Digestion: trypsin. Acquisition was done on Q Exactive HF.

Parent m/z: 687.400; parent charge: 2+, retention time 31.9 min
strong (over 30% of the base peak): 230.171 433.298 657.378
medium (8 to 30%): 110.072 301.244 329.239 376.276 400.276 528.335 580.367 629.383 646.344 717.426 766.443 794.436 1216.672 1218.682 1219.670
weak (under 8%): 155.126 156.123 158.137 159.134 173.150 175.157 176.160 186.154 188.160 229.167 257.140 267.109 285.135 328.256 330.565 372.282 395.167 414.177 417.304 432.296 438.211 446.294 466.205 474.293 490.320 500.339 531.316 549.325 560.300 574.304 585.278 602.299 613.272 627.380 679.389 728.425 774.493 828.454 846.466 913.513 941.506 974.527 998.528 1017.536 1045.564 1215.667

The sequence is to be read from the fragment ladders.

In neutral form, the 2+ precursor at m/z 687.400 has a mass of 1372.785 Da.

Here is the y series, read from the C-terminus and starting from water plus a proton (19.018):
y1 376.276: +357.258 = K(+229.16)
y2 433.298: +57.022 = G
y3 580.367: +147.069 = F
y4 717.426: +137.059 = H
y5 846.466: +129.040 = E
y6 974.527: +128.061 = Q
y7 1045.564: +71.037 = A
From the final y ion to the whole peptide (MH+): 328.23 = V with the terminal +229.16

From the N-terminus, the b series, with one proton (1.007) as its origin:
b1 329.239: +328.232 = V with the terminal +229.16
b2 400.276: +71.037 = A
b3 528.335: +128.059 = Q
b4 657.378: +129.043 = E
b5 794.436: +137.058 = H
b6 941.506: +147.070 = F
b7 998.528: +57.022 = G
The last b ion falls 357.25 short of MH+ minus water, which corresponds to K(+229.16)

The assignment is (tmt)-VAQEHFGK(tmt), and calculation gives its mass as 1372.787 Da.

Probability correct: 0.90
What each peak is:
110.072 H immonium
230.171 intact tag
257.140 HF-CO internal
267.109 EH internal
285.135 HF internal
301.244 a(1)
329.239 b(1)
372.282 a(2)
376.276 y(1)
395.167 QEH internal
400.276 b(2)
414.177 EHF internal
433.298 y(2)
466.205 AQEH internal
500.339 a(3)
528.335 b(3)
580.367 y(3)
629.383 a(4)
657.378 b(4)
717.426 y(4)
766.443 a(5)
794.436 b(5)
828.454 y(5)-H2O
846.466 y(5)
913.513 a(6)
941.506 b(6)
974.527 y(6)
998.528 b(7)
1045.564 y(7)